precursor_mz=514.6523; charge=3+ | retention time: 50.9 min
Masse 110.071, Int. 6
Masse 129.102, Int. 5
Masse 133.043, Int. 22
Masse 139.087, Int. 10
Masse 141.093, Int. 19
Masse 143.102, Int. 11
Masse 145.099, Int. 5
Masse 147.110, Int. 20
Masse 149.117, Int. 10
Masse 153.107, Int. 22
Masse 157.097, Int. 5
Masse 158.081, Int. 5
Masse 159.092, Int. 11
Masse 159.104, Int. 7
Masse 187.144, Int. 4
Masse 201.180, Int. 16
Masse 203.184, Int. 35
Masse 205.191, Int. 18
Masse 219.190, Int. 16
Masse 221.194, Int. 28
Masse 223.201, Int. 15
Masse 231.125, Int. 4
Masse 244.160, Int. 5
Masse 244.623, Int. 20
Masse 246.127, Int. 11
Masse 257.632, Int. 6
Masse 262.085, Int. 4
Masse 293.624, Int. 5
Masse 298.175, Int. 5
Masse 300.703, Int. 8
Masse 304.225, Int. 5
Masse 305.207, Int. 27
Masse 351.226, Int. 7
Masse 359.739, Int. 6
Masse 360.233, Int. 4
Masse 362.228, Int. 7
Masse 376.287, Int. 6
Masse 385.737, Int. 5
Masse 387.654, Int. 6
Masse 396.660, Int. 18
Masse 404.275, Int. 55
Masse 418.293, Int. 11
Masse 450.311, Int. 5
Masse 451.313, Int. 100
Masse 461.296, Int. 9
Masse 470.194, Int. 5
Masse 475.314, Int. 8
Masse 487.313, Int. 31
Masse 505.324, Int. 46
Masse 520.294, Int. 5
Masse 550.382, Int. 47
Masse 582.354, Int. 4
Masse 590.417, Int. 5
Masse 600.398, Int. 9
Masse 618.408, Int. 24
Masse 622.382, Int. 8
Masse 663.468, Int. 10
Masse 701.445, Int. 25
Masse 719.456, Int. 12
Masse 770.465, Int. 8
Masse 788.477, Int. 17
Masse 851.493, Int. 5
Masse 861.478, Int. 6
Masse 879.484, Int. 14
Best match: (+304.21)-VTLTC(+57.02)LVK(+304.21)
ID confidence: 0.99
PTMs: an iTRAQ 8-plex tag on the N-terminus, carbamidomethylation on C5 and an iTRAQ 8-plex tag on K8
Calculated mass: 1540.9472 Da
Matched intensity: 46%
Backbone bonds with an ion: 7 of 7
Neutral mass: 1540.935 Da
Order not shown by the fragments: none
Peak labels:
133.043  immonium C(cam)
262.085  int TC(+57.02)
376.287  a1
404.275  b1
451.313  y1
487.313  b2-H2O
505.324  b2
550.382  y2
590.417  a3
600.398  b3-H2O
618.408  b3
663.468  y3
701.445  b4-H2O
719.456  b4
851.493  a5
861.478  b5-H2O
879.484  b5

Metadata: The sample originates from Sus scrofa domesticus. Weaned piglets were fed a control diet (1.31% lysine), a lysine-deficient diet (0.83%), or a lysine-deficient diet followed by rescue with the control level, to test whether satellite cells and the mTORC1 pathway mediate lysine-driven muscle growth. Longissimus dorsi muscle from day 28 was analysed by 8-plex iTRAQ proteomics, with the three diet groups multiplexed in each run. Conditions of this sample: run type: fraction series; strain: Duroc x Landrace x Large White crossbred; material: longissimus dorsi skeletal muscle; multiplexed diets: control (1.31% lysine), lysine deficiency (0.83% lysine), lysine rescue, pooled reference; fraction: 8. Proteolysis: trypsin. Run on Orbitrap Fusion, fragmented with HCD.